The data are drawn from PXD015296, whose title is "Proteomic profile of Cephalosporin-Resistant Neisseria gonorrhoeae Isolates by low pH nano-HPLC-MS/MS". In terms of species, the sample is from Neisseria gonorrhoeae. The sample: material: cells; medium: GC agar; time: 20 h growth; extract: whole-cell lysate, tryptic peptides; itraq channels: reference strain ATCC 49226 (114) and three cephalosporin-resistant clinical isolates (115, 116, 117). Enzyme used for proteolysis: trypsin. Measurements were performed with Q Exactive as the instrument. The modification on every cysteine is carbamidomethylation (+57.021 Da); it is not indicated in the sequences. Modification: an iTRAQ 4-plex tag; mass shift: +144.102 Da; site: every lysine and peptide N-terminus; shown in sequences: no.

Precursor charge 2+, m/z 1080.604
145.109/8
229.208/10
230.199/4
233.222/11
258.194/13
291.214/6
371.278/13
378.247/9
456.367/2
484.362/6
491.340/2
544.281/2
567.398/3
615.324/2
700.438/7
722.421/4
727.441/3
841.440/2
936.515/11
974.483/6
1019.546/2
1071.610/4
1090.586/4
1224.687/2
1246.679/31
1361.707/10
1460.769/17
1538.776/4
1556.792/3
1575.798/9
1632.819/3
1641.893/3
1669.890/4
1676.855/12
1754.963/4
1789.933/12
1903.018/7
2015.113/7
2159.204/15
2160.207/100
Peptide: LIITDVDGVAYETLISK + a sodium ion in place of a proton (+21.982 Da) (site open)
Conf.: probable, 90%
Runners-up: none
From protein: DNA-directed RNA polymerase subunit beta' (rpoC, Q5F5R6) | Location: 1179-1195
What each peak is: 2160.207 parent | 1246.679 y(10) | 1460.769 y(12) | 371.278 b(2) | 258.194 b(1) | 1789.933 y(15) | 1676.855 y(14) | 1361.707 y(11) | 1575.798 y(13) | 378.247 y(2) | 145.109 tag ion | 700.438 b(5) | 1903.018 y(16) | 484.362 b(3) | 291.214 y(1) | 230.199 a(1) | 1071.610 parent-H2O²⁺ | 1669.890 b(14) | 1538.776 b(13)-H2O | 1090.586 y(8) | 1556.792 b(13) | 1641.893 a(14) | 567.398 b(4)-H2O | 1019.546 y(7) | 615.324 y(10)-NH3²⁺ | 456.367 a(3)